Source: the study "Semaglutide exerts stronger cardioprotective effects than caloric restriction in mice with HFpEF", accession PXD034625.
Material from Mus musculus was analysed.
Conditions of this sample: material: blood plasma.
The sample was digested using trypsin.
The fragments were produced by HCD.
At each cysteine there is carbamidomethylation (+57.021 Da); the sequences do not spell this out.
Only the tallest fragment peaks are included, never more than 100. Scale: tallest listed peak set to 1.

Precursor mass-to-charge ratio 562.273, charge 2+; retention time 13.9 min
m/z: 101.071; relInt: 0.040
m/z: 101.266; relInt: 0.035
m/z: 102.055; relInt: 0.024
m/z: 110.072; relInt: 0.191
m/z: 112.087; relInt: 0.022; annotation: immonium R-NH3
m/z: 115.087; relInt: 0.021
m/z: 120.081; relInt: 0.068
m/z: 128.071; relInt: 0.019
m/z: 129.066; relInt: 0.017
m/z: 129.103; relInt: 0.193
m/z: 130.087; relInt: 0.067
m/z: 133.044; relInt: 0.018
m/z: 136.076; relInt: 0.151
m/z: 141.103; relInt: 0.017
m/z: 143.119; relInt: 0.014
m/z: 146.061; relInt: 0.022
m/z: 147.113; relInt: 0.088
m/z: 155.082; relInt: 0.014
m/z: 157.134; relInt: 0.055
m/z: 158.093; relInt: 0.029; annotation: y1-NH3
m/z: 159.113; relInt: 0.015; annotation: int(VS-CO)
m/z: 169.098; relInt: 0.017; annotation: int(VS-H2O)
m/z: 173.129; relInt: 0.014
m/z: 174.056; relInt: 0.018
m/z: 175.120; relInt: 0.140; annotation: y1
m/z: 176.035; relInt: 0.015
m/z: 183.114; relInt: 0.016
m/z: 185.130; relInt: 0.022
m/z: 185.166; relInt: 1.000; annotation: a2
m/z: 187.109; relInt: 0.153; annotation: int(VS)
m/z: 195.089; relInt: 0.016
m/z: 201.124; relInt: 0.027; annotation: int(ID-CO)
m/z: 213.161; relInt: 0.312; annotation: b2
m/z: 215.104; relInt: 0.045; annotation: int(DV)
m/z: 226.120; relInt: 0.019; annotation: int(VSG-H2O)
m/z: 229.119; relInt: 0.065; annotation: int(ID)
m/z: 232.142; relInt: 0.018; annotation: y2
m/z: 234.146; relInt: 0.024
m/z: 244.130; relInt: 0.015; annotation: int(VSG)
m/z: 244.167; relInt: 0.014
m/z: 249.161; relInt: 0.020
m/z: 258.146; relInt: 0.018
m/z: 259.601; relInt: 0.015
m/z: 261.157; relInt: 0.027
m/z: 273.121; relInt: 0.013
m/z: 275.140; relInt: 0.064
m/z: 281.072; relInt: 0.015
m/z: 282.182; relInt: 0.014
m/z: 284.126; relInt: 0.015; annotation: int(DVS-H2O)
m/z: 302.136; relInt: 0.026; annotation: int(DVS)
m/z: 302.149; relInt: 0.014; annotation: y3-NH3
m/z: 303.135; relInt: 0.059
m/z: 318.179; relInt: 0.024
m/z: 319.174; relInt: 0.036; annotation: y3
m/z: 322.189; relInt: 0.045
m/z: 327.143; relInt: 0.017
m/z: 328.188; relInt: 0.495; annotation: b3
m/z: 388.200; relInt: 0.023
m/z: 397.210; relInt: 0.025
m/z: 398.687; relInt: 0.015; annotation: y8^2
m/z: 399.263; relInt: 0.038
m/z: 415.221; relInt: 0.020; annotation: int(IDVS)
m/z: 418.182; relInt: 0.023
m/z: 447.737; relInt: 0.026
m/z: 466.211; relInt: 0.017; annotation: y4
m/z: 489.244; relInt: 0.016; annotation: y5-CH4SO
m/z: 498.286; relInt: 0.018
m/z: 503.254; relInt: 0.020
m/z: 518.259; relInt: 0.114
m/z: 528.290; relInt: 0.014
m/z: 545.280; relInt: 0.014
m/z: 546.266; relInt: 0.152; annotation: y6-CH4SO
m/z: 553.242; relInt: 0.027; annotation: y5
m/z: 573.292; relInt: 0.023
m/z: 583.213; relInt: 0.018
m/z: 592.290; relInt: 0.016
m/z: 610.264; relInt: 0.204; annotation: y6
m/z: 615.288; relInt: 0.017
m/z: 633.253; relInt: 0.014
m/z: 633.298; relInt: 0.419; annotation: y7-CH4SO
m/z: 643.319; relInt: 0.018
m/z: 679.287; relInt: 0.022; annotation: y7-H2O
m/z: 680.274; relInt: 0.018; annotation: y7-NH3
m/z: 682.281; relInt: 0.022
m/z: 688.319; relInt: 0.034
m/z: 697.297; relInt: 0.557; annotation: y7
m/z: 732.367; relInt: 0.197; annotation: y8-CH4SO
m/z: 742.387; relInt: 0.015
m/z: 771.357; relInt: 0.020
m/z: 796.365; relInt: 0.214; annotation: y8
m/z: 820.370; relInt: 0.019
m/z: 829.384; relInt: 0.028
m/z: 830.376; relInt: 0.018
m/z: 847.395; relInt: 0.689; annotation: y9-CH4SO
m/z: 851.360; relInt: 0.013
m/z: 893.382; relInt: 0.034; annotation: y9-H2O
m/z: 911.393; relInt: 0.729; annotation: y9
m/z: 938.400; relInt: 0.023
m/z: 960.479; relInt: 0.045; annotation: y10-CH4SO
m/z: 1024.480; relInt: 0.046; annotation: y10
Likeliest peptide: VIDVSGSM[+15.9949]SGR
Match probability: 0.99
Alternatives: none in contention
Modifications: oxidation on M8
Molecular formula: C44H78N14O18S
Calculated monoisotopic mass: 1122.5339 Da
Matched intensity: 73%
Protein match: Inter-alpha-trypsin inhibitor heavy chain H3 (Itih3, Q61704)
Protein positions: 288-298
Peptide ends: one end was not made by the enzyme
Order taken from the database: none